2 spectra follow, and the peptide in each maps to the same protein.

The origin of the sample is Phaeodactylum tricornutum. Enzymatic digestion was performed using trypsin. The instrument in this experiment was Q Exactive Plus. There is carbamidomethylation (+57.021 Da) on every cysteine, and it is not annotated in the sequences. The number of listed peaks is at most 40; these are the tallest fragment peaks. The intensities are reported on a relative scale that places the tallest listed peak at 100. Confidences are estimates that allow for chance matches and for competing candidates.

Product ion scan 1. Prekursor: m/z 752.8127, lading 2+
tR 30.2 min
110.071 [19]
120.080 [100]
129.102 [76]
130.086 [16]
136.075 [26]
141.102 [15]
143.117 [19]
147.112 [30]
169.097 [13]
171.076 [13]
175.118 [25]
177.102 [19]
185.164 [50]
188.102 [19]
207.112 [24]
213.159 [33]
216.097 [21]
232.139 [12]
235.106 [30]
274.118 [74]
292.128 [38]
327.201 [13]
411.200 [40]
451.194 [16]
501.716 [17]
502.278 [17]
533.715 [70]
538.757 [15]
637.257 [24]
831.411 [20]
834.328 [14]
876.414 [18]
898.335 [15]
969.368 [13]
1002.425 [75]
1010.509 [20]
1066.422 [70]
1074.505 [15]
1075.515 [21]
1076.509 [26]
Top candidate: FSGFPANM(ox)GESGCK (confident, 99%)
Ions assigned: imm F = 120.080; y1-H2O+ = 129.102; y1-NH3+ = 130.086; int PA-CO = 141.102; y1+ = 147.112; int PA = 169.097; a2+ = 207.112; b2+ = 235.106; b3-H2O+ = 274.118; b3+ = 292.128; y4+ = 451.194; y10-CH4SO++ = 501.716; y10++ = 533.715; y6+ = 637.257; y8+ = 898.335; y9+ = 969.368; y10-CH4SO+ = 1002.425; y10+ = 1066.422

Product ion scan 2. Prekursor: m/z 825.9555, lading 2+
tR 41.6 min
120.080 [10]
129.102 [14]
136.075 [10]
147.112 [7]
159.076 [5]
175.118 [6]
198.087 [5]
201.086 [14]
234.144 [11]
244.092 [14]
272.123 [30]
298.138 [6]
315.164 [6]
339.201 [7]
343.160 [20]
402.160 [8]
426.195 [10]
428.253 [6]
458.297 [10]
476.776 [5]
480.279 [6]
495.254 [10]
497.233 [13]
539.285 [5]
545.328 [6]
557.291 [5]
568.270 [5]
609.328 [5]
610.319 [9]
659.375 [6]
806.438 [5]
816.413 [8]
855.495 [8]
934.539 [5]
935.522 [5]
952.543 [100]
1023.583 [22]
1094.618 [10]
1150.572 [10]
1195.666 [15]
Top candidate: AEAALTAAPPVNSPTLK (confident, 99%)
Ions assigned: y1-H2O+ = 129.102; y1+ = 147.112; b2+ = 201.086; b3+ = 272.123; a4+ = 315.164; b4+ = 343.160; y8++ = 428.253; y4+ = 458.297; y9++ = 476.776; int PPVNS = 495.254; b6-H2O+ = 539.285; y5+ = 545.328; b6+ = 557.291; b7-H2O+ = 610.319; y6+ = 659.375; y8+ = 855.495; y9-H2O+ = 934.539; y9-NH3+ = 935.522; y9+ = 952.543; y10+ = 1023.583; y11+ = 1094.618; y12+ = 1195.666

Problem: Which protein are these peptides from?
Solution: RRM domain-containing protein (PTTT1_LOCUS4302, A0A8J9X176).

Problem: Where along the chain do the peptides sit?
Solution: AEAALTAAPPVNSPTLK (166-182), FSGFPANMGESGCK (183-196).

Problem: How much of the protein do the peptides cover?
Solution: They cover 31 of 254 residues (12%).